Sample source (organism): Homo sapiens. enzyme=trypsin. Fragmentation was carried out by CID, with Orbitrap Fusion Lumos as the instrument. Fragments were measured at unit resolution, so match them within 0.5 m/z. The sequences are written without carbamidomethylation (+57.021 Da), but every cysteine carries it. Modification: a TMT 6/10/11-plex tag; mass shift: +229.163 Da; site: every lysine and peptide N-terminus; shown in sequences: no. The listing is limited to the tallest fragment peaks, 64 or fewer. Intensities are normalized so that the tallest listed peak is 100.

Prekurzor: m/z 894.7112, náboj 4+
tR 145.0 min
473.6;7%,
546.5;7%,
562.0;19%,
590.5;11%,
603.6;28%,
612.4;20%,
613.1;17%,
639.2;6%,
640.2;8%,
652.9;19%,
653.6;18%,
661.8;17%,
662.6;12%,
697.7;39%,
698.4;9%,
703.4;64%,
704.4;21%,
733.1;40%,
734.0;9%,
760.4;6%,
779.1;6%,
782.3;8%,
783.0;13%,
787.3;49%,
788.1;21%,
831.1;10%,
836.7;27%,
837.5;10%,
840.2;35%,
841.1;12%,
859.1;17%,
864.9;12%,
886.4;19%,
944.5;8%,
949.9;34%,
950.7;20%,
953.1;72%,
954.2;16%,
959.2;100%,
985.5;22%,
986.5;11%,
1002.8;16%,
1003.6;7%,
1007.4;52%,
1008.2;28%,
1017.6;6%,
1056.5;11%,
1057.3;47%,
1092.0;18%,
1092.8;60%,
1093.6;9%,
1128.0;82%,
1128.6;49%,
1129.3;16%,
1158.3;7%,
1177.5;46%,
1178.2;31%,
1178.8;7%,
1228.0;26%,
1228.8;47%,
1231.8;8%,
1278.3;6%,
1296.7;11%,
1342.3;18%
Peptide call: DNEDGPQHTVAAVDLLVPGVGELFGGGLREER (90%)
Elemental formula: C152[13C]4H248N43[15N]O52 | Matched intensity: 45% | Bonds covered: 13 of 31 | Source protein: Asparaginyl-tRNA synthetase (NARS2, Q96I59) | Species: Homo sapiens | Precursor neutral mass: 3574.816 Da
Annotation: [(562.0, "b8++"), (612.4, "b9++"), (661.8, "b10++"), (697.7, "b11++"), (703.4, "b4+"), (704.4, "b4+ isotope"), (733.1, "b12++"), (760.4, "b5+"), (782.3, "b13++"), (836.7, "y16++"), (949.9, "y18++"), (953.1, "b16++"), (985.5, "b7+"), (986.5, "b7+ isotope"), (1002.8, "b17++"), (1003.6, "y9-NH3+"), (1007.4, "y19++"), (1056.5, "y20++"), (1092.0, "y21++ or b30+++"), (1128.0, "y22++"), (1129.3, "b20++"), (1177.5, "y23++"), (1228.0, "y24++")]